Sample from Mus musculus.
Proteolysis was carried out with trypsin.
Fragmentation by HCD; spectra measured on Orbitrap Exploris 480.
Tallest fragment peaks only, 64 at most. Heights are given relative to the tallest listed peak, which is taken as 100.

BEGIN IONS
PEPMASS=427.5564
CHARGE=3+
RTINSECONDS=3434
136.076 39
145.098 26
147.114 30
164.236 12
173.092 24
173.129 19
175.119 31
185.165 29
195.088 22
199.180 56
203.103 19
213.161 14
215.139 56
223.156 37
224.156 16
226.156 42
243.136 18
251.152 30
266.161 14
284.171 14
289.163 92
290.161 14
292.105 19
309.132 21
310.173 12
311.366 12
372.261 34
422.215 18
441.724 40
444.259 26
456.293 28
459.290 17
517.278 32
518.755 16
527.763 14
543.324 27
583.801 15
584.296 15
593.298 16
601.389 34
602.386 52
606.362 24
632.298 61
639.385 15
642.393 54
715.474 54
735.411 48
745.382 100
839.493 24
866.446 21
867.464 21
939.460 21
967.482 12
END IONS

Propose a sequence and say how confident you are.
LEATMEFSPKK
Est. probability: 99%
Not ruled out: none found

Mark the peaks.
* 215.139 = a2
* 735.411 = y6
* 372.261 = y3
* 147.114 = y1
* 606.362 = y5
* 866.446 = y7
* 243.136 = b2
* 459.290 = y4
* 584.296 = y10^2+
* 967.482 = y8